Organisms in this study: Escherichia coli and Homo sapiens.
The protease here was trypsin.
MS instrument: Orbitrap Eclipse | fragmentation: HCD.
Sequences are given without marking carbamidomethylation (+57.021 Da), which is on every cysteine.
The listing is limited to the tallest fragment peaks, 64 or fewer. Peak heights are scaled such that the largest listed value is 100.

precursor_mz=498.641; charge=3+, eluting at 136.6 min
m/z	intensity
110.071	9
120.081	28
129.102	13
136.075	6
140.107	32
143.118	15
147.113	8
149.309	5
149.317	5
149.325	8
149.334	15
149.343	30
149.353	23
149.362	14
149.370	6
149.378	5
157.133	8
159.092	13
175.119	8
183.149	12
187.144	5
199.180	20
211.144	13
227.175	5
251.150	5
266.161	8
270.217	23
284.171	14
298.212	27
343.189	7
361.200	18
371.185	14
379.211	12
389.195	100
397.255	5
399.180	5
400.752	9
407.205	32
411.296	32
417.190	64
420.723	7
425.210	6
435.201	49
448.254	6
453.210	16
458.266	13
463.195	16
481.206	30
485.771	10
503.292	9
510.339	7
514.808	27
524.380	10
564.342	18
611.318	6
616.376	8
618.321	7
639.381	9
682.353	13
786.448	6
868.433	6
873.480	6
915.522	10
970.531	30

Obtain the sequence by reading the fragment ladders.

The precursor m/z of 498.641 at charge 3+ translates to a neutral mass of 1492.901 Da.

y series | from C-terminus | start H2O + H+ (19.018):
y1 147.113: +128.095 = K
y2 284.171: +137.058 = H
y3 397.255: +113.084 = L/I
y4 510.339: +113.084 = L/I
y5 639.381: +129.042 = E
y6 786.448: +147.067 = F
y7 873.480: +87.032 = S
y8 970.531: +97.051 = P
How far from the last y ion to MH+? 523.38 = a stretch of undetermined residues

Here is the b series, read from the N-terminus and starting from a proton (1.007):
b2 227.175: +226.168 = a gap consistent with L/I + L/I
b? 411.296: +184.121 = tentatively A + L/I, order unknown
b? 524.380: +113.084 = L/I

The steps fix [226.168][184.121]LPSFELLHK, where a mass stands for residues that they leave open. Each L may be isoleucine.

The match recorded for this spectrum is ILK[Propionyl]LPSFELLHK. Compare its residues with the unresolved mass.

IL accounts for the 226.168 gap (calc. 226.168).
K[Propionyl] accounts for the 184.121 gap (calc. 184.121).
Its calculated mass is 1492.902 Da, and the precursor gives 1492.901.

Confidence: 90%
Assignments: 110.071 imm. H, 120.081 imm. F, 129.102 y1-H2O, 147.113 y1, 199.180 a2, 227.175 b2, 266.161 y2-H2O, 284.171 y2, 397.255 y3, 411.296 b3, 485.771 y8^2, 510.339 y4, 524.380 b4, 639.381 y5, 786.448 y6, 873.480 y7, 970.531 y8